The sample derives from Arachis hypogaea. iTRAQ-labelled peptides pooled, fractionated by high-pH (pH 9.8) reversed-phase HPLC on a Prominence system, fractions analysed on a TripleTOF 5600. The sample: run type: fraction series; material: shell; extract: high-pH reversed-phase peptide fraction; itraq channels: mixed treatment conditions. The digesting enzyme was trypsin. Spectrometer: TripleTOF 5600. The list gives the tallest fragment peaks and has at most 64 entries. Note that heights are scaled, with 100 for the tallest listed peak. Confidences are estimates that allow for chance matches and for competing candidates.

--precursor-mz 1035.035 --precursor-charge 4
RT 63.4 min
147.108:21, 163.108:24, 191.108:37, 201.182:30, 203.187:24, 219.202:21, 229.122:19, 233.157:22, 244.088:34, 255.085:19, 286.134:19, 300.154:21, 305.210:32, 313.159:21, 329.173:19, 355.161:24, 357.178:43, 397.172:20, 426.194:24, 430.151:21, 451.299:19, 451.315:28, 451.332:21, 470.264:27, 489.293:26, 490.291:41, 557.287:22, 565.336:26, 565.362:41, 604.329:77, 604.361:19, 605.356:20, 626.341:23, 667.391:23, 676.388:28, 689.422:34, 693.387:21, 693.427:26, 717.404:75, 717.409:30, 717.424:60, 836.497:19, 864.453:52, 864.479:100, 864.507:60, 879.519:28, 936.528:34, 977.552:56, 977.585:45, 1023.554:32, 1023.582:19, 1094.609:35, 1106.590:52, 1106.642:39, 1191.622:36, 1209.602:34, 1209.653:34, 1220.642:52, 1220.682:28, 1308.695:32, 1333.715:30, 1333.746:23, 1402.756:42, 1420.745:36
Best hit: [+304.2054]-GQNIFIENLSLDGALIIDAVDNAEVNASGSVQNK[+304.2054] (highly likely, 90%)
Modifications: an iTRAQ 8-plex tag on the N-terminus and an iTRAQ 8-plex tag on K34
Molecular formula: C165[13C]14H294N48[15N]2O61
Monoisotopic mass: 4136.1851 Da
Intensity explained: 44%
Bonds covered: 15 of 33
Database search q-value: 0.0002
Fragment ions: {"y1": 451.315, "y2": 565.362, "y3": 693.427, "y5": 879.519, "y6": 936.528, "y7": 1023.582, "y8": 1094.609, "y25^2": 1402.756, "b2": 490.291, "b3": 604.329, "b4": 717.424, "b5": 864.479, "b6": 977.585, "b8": 1220.642, "b9": 1333.746, "b10": 1420.745, "y3-NH3": 676.388, "y9-NH3": 1191.622, "a4": 689.422, "a5": 836.497, "IDA internal": 300.154, "IEN internal": 357.178, "IENL internal": 470.264, "tag ion": 305.210}